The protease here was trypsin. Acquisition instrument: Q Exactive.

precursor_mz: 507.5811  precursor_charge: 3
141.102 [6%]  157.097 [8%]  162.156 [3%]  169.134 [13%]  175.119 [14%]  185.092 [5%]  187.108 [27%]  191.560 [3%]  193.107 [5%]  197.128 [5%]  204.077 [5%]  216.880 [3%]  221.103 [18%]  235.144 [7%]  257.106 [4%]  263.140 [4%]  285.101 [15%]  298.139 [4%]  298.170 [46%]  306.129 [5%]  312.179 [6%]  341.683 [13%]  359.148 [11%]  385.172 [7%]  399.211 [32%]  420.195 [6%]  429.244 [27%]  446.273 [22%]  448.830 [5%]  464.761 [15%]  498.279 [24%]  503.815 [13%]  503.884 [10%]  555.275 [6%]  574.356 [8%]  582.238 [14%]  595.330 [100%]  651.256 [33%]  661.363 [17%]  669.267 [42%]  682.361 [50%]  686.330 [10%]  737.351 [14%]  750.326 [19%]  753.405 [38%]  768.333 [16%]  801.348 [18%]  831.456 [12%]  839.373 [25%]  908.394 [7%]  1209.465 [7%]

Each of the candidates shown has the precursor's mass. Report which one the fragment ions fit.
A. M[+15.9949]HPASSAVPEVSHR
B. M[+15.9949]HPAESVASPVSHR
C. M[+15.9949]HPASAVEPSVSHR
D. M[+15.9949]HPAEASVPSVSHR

Which one? B, M[+15.9949]HPAESVASPVSHR. How many b and y ions match? 5 for A, 15 for B, 10 for C and 10 for D.

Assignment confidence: almost certain, 98%
What each peak is: 157.097 is internal SP-CO, 169.134 is internal PV-CO, 175.119 is y1, 185.092 is internal SP, 187.108 is internal SV, 197.128 is internal PV, 221.103 is b2-CH4SO, 257.106 is a2, 285.101 is b2, 298.139 is internal PAE, 298.170 is y5^2, 312.179 is y2, 341.683 is y6^2, 385.172 is internal PAES, 399.211 is y3, 420.195 is b8^2, 498.279 is y4, 555.275 is internal PAESVA, 582.238 is b5, 595.330 is y5, 651.256 is b6-H2O, 669.267 is b6, 682.361 is y6, 750.326 is b7-H2O, 753.405 is y7, 768.333 is b7, 839.373 is b8, 908.394 is b9-H2O